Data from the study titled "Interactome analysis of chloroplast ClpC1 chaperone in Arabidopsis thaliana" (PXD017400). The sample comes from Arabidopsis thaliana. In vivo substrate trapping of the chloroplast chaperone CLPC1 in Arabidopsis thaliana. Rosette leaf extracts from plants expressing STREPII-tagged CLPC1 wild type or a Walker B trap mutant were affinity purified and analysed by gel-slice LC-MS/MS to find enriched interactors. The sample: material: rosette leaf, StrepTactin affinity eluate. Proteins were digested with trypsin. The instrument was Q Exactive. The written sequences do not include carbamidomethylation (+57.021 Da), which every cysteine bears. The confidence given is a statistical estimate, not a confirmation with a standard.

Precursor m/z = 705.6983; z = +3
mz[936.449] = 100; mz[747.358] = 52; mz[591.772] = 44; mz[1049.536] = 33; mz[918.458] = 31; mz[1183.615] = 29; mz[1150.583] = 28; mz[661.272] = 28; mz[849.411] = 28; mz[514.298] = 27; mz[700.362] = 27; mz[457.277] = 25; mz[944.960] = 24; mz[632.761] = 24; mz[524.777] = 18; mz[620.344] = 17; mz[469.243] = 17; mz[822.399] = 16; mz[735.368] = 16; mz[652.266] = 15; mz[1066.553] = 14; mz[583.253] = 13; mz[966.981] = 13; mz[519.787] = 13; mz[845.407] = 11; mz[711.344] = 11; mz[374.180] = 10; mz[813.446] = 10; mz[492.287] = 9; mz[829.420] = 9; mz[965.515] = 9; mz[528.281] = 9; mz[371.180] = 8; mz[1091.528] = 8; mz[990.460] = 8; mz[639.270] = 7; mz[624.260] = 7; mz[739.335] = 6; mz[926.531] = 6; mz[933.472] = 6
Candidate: LIHDDKGSVTISNDGATIMK - strong, 90%
PTMs: none
Theoretical neutral mass: 2114.0678 Da
Precursor mass error: +2.5 ppm
Explained intensity: 38%
Cleavages seen: 8 of 19
Organism: Arabidopsis thaliana
Measured neutral mass: 2114.073 Da
Order not fixed by the main ion series: H3-V9, G15-A16, T17-K20
Peak labels:
mz[936.449] = 100 (y(9)); mz[747.358] = 52 (unassigned); mz[591.772] = 44 (unassigned); mz[1049.536] = 33 (y(10)); mz[918.458] = 31 (unassigned); mz[1183.615] = 29 (unassigned); mz[1150.583] = 28 (y(11)); mz[661.272] = 28 (unassigned); mz[849.411] = 28 (y(8)); mz[514.298] = 27 (unassigned); mz[700.362] = 27 (unassigned); mz[457.277] = 25 (unassigned); mz[944.960] = 24 (y(18)^2); mz[632.761] = 24 (unassigned); mz[524.777] = 18 (b(10)-H2O^2); mz[620.344] = 17 (y(6)); mz[469.243] = 17 (unassigned); mz[822.399] = 16 (unassigned); mz[735.368] = 16 (y(7)); mz[652.266] = 15 (unassigned); mz[1066.553] = 14 (b(10)); mz[583.253] = 13 (unassigned); mz[966.981] = 13 (unassigned); mz[519.787] = 13 (unassigned); mz[845.407] = 11 (unassigned); mz[711.344] = 11 (unassigned); mz[374.180] = 10 (unassigned); mz[813.446] = 10 (unassigned); mz[492.287] = 9 (y(4)); mz[829.420] = 9 (unassigned); mz[965.515] = 9 (b(9)); mz[528.281] = 9 (unassigned); mz[371.180] = 8 (unassigned); mz[1091.528] = 8 (unassigned); mz[990.460] = 8 (unassigned); mz[639.270] = 7 (unassigned); mz[624.260] = 7 (unassigned); mz[739.335] = 6 (unassigned); mz[926.531] = 6 (unassigned); mz[933.472] = 6 (unassigned)